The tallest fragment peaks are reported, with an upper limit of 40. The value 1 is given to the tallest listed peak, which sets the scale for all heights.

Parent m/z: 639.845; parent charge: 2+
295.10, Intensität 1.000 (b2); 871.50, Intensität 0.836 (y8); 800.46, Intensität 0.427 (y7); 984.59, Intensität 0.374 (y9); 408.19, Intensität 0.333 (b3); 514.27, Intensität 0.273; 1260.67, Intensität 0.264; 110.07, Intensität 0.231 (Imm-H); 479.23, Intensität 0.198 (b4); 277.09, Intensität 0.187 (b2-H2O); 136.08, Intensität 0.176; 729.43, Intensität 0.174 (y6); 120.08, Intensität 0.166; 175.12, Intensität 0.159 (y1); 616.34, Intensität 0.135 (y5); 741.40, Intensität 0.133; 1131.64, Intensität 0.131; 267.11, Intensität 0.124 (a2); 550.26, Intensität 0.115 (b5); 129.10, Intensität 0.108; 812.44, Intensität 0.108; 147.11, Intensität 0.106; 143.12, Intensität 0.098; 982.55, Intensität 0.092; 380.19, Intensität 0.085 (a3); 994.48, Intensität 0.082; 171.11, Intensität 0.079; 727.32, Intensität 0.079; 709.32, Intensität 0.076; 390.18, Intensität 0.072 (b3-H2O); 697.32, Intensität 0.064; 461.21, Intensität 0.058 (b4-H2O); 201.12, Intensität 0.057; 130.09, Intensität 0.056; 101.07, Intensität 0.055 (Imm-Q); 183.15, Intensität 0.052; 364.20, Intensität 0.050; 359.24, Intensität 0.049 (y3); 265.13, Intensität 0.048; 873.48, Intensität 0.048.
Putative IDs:
#1 [Formyl]-EHLAAIQELAR [good, 85%]
Mods: formylation on the N-terminus; Monoisotopic mass: 1277.6728 Da; Explained intensity: 66%; Bond coverage: 7 of 10; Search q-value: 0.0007; Source protein: Linoleate diol synthase (SMACR_09193, A0A8S9A3N1); Protein positions: 958-968; Protein's organism: Sordaria macrospora

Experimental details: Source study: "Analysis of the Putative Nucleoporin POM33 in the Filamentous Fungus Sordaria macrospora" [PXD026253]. The sample originates from Sordaria macrospora. Conditions of this sample: material: mycelium; medium: biomalt maize medium (BMM), liquid; time: 3 days growth; extract: anti-TagRFP-T pulldown, in-gel tryptic digest. The protease here was trypsin. The data come from Q Exactive HF. Multiply charged fragments may be listed at their singly charged m/z, since the data were charge-deconvoluted.